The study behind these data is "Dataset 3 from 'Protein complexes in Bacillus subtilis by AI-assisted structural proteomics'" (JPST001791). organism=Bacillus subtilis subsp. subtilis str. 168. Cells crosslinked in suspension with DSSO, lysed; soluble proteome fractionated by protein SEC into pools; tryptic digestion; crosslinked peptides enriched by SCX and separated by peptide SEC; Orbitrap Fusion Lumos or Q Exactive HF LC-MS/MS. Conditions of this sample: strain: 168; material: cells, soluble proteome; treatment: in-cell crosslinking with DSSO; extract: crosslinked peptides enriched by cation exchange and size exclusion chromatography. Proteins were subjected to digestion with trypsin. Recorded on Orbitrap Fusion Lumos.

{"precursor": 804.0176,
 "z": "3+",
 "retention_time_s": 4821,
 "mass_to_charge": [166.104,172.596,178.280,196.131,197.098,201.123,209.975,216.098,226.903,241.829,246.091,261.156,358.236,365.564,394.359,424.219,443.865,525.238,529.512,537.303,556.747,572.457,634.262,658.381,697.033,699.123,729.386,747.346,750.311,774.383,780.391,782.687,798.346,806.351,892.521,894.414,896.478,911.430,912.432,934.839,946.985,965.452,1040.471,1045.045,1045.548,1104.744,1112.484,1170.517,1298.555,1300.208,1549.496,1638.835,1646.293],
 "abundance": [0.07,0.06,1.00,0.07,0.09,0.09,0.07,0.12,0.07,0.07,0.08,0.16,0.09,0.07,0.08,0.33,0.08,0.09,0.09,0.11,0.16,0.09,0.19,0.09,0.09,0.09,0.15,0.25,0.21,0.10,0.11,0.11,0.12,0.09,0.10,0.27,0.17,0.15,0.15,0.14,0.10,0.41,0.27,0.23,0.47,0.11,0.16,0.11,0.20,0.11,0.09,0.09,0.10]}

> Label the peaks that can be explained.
[(965.452, "b8"), (424.219, "y3"), (1040.471, "y8"), (894.414, "b7"), (747.346, "b6"), (750.311, "b12^2"), (1298.555, "y10"), (634.262, "b5"), (1112.484, "b9"), (261.156, "y2"), (556.747, "b9^2"), (912.432, "y7 isotope"), (911.430, "y7"), (798.346, "parent-NH3^3"), (782.687, "parent-CH4SO^3"), (780.391, "y6"), (537.303, "y4")]

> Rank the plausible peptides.
DAFHYLFAM[Oxidation]EEEMNEIYNK - 99%

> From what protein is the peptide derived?
Uncharacterized ABC transporter ATP-binding protein YfmM (yfmM, O34512), residues 89 to 107.

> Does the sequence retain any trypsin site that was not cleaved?
No site was missed.

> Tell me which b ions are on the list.
b5, b6, b7, b8, b9 and b12.

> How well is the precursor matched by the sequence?
The expected m/z is 804.0171, making the error +0.7 ppm.